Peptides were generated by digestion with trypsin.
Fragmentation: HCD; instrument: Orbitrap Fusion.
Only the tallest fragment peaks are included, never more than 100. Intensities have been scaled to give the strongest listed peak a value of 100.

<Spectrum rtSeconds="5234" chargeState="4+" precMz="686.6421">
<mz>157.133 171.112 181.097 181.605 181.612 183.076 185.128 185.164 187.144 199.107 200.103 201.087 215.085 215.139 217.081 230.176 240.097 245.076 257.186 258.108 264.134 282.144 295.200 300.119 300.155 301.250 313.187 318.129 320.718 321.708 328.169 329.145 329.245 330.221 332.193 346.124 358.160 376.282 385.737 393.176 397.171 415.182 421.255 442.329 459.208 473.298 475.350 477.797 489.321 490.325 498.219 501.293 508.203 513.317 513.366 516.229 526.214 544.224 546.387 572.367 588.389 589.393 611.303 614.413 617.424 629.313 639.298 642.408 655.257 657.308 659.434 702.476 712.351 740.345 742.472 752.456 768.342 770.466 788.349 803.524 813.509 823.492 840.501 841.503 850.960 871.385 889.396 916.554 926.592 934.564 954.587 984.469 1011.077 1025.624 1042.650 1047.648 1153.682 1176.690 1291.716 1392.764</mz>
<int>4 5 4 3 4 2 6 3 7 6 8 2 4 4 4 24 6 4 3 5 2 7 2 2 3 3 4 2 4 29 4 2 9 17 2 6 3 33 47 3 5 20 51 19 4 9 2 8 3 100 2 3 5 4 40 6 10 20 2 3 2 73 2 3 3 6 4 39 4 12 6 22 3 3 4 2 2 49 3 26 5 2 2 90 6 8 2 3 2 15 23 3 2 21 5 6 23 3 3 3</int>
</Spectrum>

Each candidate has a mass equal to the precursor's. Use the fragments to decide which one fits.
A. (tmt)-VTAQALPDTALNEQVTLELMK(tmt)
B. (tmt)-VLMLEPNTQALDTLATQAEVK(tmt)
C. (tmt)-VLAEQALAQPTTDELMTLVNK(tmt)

C, namely (tmt)-VLAEQALAQPTTDELMTLVNK(tmt). Matches (b and y ions) = 3 for A, 4 for B and 20 for C.

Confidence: 99%
Peak labels: internal LA-CO = 157.133; internal PT-CO = 171.112; internal PT-H2O = 181.097; internal AE-H2O = 183.076; internal LA = 185.128; internal TL-CO = 187.144; internal PT = 199.107; internal QA = 200.103; internal AE = 201.087; internal TL = 215.139; internal TD = 217.081; internal EQ-H2O = 240.097; internal DE = 245.076; internal EQ = 258.108; internal PTT-H2O = 282.144; y3 2+ = 295.200; internal TTD-H2O = 300.119; internal PTT = 300.155; a1 = 301.250; internal QAL = 313.187; internal TTD = 318.129; internal AEQ = 329.145; b1 = 329.245; internal TDE = 346.124; internal DEL = 358.160; y1 = 376.282; internal PTTD = 415.182; b2 = 442.329; internal TDEL = 459.208; y2-NH3 = 473.298; y2 = 490.325; b3 = 513.366; internal PTTDE = 544.224; y3-NH3 = 572.367; y3 = 589.393; a4 = 614.413; b4 = 642.408; y4 = 702.476; a5 = 742.472; b5-H2O = 752.456; b5 = 770.466; y5 = 803.524; a6 = 813.509; b6-H2O = 823.492; b6 = 841.503; y13-H2O 2+ = 850.960; y6-H2O = 916.554; a7 = 926.592; y6 = 934.564; b7 = 954.587; b8 = 1025.624; y7 = 1047.648; b9 = 1153.682; y8 = 1176.690; y9 = 1291.716; y10 = 1392.764